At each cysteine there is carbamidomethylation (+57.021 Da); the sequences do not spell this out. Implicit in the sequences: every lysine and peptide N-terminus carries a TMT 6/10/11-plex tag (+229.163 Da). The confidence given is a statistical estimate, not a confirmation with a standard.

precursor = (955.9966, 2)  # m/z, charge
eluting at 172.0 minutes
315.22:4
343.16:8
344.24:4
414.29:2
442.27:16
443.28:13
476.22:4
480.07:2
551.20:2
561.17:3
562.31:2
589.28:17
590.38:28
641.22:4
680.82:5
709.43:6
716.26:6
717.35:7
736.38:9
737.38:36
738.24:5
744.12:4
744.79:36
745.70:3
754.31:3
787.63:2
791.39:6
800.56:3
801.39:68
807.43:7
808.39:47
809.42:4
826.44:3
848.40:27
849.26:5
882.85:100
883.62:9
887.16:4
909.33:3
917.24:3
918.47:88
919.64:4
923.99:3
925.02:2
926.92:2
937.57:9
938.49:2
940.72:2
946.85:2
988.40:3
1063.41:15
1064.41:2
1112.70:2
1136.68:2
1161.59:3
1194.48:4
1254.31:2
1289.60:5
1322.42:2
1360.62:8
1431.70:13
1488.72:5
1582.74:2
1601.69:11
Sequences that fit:
* VFLQMPSEQAAGLYAG, highly likely
Modifications: only the fixed ones
Calculated monoisotopic mass: 1909.9811 Da
Precursor mass error: -1.3 ppm
Backbone bonds with an ion: 11 of 15
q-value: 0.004
Source protein: Collagen alpha-1(VIII) chain (COL8A1, P27658)
Position in protein: 714-729
Species: Homo sapiens
Observed mass: 1909.979 Da
Explained peaks: 848.40 -> b(5), 589.28 -> b(3), 1063.41 -> y(11), 1431.70 -> b(11), 1601.69 -> b(13), 1360.62 -> b(10), 717.35 -> b(4), 1488.72 -> b(12), 1289.60 -> b(9), 849.26 -> b(5) isotope, 476.22 -> b(2), 1194.48 -> y(12), 1161.59 -> b(8), 1322.42 -> y(13), 1064.41 -> y(11) isotope, 1582.74 -> y(15), 480.07 -> y(5), 551.20 -> y(6)

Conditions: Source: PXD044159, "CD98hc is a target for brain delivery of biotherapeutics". Sample source (organism): Homo sapiens. Protein cleavage by trypsin. Fragmentation: CID; instrument: Orbitrap Fusion. The fragment scans are low resolution (about ±0.5 m/z).